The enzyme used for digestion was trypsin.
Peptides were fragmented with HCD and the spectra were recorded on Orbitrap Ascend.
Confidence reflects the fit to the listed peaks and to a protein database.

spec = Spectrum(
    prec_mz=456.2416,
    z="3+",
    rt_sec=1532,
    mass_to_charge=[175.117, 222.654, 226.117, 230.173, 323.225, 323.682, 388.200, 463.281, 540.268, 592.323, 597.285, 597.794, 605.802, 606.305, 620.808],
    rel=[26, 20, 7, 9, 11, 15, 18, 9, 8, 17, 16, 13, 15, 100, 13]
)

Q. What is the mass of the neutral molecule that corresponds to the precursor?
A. 1365.703 Da, obtained as 3 × (m/z − 1.00728).

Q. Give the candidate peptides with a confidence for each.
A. [+304.2071]-SAEESDRLR, probability 99%

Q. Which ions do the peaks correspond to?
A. 175.117 y1, 222.654 y3^2, 323.682 y5^2, 388.200 y6^2, 463.281 b2, 540.268 b7^2, 592.323 b3

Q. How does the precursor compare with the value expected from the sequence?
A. Calculation gives m/z 456.2464, hence an error of -10.5 ppm.

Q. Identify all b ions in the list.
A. b2, b3 and b7.